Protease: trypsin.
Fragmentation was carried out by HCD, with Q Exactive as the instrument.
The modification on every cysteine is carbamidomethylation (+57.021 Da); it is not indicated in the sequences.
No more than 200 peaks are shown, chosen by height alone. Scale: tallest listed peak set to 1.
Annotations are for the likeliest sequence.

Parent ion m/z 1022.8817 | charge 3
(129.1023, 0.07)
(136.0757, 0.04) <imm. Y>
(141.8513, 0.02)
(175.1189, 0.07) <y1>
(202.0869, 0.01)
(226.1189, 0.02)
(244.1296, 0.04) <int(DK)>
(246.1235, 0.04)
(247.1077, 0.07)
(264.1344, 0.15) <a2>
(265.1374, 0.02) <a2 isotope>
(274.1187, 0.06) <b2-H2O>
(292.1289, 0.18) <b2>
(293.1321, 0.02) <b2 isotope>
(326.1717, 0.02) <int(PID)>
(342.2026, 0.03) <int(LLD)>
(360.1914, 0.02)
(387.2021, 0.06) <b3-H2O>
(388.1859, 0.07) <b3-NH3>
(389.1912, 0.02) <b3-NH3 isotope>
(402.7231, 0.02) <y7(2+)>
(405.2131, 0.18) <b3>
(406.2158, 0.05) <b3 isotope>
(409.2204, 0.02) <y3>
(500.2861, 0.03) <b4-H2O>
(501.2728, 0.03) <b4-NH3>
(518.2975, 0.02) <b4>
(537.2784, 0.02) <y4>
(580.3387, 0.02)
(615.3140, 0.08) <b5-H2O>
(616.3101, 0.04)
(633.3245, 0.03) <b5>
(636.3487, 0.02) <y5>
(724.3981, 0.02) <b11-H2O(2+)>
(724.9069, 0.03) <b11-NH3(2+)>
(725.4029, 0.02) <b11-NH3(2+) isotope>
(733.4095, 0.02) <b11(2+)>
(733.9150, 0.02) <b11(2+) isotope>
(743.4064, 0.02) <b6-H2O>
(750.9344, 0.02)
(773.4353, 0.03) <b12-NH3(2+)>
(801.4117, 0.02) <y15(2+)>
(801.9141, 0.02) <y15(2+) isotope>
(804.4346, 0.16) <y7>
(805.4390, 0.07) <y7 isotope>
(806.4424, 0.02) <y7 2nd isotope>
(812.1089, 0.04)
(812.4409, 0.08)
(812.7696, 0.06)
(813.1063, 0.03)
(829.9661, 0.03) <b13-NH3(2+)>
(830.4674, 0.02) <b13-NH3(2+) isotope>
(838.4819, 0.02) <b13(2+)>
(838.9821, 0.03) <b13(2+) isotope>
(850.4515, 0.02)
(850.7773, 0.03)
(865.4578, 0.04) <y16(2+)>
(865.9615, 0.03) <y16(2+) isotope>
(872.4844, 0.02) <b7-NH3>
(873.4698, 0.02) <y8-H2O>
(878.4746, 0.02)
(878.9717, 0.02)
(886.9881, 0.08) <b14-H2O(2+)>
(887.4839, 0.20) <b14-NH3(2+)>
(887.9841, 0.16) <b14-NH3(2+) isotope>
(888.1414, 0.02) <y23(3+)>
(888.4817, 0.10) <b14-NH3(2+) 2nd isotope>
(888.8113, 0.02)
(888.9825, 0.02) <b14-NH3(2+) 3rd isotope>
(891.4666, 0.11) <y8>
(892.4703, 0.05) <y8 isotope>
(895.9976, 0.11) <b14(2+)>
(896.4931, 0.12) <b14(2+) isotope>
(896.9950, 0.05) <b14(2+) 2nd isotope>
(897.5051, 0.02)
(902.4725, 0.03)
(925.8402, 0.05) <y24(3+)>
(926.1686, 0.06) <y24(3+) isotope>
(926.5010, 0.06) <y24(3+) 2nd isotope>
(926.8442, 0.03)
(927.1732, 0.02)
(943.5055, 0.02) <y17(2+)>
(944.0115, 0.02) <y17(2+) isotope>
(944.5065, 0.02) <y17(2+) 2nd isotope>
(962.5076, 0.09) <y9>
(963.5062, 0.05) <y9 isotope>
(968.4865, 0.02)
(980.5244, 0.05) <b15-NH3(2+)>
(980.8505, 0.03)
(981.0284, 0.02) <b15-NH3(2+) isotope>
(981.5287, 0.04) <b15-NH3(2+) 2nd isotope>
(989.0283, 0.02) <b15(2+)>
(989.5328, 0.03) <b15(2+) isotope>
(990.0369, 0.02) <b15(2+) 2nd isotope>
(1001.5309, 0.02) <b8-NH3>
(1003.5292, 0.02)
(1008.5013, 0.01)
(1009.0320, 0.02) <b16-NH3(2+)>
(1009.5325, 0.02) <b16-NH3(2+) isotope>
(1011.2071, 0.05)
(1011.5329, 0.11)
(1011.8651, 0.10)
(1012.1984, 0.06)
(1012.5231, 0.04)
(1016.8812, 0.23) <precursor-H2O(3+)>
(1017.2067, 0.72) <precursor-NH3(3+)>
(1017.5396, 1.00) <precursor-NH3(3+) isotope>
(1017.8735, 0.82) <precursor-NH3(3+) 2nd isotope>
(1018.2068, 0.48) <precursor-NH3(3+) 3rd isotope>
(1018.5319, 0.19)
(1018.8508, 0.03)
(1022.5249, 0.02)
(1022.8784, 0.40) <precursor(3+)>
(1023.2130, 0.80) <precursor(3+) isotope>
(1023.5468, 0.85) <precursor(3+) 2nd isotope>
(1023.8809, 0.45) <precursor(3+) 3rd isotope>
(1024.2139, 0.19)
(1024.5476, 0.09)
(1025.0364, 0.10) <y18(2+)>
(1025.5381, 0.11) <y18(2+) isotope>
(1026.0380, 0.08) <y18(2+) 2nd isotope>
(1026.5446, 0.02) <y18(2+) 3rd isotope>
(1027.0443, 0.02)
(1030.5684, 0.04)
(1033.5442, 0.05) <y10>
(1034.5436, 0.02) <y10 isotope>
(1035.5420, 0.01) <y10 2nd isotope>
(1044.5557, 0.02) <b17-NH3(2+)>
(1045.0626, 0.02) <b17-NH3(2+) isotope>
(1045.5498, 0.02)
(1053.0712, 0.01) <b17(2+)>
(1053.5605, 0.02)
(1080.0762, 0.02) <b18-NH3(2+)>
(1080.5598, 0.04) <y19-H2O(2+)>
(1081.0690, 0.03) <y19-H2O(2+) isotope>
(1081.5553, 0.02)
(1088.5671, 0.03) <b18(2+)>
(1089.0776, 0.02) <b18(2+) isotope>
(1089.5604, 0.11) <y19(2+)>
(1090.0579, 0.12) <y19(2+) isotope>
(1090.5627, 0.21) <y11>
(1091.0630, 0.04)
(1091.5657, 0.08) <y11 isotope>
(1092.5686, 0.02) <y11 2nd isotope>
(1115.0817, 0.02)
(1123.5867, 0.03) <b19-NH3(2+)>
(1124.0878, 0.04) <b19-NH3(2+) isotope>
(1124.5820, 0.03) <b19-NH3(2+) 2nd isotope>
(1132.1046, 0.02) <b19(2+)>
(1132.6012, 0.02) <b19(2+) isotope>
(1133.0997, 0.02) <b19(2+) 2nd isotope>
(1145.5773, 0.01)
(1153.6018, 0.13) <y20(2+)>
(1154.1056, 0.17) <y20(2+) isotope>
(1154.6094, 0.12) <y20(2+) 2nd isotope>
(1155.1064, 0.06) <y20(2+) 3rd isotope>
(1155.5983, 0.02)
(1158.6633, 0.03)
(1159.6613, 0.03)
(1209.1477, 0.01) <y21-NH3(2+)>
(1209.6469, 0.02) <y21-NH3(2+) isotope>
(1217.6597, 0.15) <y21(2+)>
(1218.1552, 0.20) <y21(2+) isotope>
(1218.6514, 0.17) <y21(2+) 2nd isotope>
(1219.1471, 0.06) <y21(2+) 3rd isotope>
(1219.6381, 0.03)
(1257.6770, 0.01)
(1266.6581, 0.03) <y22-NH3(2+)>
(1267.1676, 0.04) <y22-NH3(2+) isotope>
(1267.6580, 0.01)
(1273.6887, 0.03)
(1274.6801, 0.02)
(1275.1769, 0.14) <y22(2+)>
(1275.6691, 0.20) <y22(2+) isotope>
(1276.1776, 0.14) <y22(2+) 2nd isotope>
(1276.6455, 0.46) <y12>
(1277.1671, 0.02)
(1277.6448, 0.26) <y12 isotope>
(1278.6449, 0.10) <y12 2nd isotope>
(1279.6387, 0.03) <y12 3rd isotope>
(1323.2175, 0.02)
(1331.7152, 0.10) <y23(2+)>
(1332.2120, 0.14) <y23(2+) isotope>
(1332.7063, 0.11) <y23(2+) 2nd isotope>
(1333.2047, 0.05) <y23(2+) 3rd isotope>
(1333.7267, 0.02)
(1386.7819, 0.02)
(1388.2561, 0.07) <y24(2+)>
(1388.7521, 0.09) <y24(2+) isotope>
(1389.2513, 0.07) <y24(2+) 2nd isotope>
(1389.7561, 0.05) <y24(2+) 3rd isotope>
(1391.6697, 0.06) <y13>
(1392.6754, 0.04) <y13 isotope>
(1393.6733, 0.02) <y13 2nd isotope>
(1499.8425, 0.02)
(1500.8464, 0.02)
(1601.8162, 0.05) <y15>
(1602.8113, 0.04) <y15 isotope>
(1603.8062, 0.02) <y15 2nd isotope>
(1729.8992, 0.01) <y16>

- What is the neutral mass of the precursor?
  The value is 3065.623 Da, the product of (m/z − 1.00728) and 3.

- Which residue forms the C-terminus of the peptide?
  Arginine (R)

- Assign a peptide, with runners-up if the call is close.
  {"QYLLDKKEYRKPIDWGAASPAVQSFR": "99%"}